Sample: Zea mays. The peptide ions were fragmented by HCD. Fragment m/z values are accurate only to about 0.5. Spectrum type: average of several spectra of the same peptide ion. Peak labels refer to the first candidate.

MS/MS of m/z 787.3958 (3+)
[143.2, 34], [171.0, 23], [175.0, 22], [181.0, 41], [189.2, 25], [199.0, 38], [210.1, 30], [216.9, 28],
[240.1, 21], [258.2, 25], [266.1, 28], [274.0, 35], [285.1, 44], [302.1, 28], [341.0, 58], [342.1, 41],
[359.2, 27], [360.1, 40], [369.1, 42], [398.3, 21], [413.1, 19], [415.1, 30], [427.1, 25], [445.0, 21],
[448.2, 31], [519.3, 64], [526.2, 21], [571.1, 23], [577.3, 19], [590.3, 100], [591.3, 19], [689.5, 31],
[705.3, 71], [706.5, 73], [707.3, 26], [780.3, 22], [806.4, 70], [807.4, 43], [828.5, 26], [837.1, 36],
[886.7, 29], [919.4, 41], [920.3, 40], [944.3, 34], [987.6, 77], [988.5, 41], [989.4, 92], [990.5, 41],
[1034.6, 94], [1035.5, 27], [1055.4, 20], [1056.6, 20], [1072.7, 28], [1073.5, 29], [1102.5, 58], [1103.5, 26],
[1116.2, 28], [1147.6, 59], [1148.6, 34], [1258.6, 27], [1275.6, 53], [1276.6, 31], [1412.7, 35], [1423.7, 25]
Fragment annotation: y1 = 175.0; y3++ = 181.0; y4 = 448.2; y5 = 519.3; y6 = 590.3; y7 = 705.3; y8 = 806.4; y9 = 919.4; y10 = 1034.6; y11 = 1147.6; y12 = 1275.6; y13 = 1412.7; y14++ = 780.3; y15++ = 837.1; y16++ = 886.7; y17++ = 944.3; y18++ = 987.6; y20++ = 1072.7; y21++ = 1116.2; b2 = 216.9; b3 = 274.0; b15++ = 828.5; y12-NH3 = 1258.6; b13-H2O = 1423.7; a4 = 359.2; y6 13C = 591.3; y8 13C = 807.4; y10 13C = 1035.5; y11 13C = 1148.6; y12 13C = 1276.6
Putative peptide: ESGLSDVIFHQLDITDAASVSR
Certainty: 99%
Mods: none
Chemical formula: C101H162N28O37
Monoisotopic mass: 2359.1656 Da
Bonds covered: 20 of 21